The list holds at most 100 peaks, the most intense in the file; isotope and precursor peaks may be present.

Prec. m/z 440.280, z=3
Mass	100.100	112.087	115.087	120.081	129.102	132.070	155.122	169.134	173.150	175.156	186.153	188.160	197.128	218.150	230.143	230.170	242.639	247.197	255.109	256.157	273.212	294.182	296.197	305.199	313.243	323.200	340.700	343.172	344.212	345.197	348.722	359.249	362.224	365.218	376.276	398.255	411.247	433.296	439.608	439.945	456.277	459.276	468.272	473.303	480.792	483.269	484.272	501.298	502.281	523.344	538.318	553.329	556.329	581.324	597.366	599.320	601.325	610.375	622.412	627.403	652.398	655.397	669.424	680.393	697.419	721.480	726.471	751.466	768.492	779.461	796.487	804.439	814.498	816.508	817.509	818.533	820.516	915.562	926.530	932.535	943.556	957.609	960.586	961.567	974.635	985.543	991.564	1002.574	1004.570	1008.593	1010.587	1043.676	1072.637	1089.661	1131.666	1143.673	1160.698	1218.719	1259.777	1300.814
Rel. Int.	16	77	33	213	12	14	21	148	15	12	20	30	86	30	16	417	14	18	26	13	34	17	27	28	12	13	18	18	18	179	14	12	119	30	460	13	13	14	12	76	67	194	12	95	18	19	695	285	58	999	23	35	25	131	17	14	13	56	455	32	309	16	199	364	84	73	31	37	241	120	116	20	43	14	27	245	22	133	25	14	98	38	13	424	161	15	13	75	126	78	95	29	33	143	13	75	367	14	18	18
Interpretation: (tmt)-DRPVVFK(tmt)
Certainty: near certain, 99%
Modifications: a TMT 6/10/11-plex tag on the N-terminus and a TMT 6/10/11-plex tag on K7; Chemical formula: C56[13C]8H105N13[15N]2O14; Bonds covered: 6 of 6; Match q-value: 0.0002
Explained peaks: {"376.28": "y1", "523.34": "y2", "622.41": "y3", "721.48": "y4", "818.53": "y5", "974.64": "y6", "345.20": "b1", "501.30": "b2", "697.42": "b4", "796.49": "b5", "943.56": "b6", "359.25": "y1-NH3", "957.61": "y6-NH3", "484.27": "b2-NH3", "242.64": "b2-NH3++", "581.32": "b3-NH3", "680.39": "b4-NH3", "340.70": "b4-NH3++", "779.46": "b5-NH3", "926.53": "b6-NH3", "473.30": "a2", "669.42": "a4", "768.49": "a5", "915.56": "a6", "169.13": "int. PV-CO", "197.13": "int. PV", "296.20": "int. PVV", "112.09": "immonium R-NH3", "120.08": "immonium F", "230.17": "tag ion"}

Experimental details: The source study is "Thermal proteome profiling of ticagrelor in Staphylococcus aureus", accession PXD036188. The sample was taken from Staphylococcus aureus. The sample: tmt mix: ticagrelor doses and temperatures (2D thermal proteome profiling). Digestion: trypsin. Acquisition instrument: Q Exactive.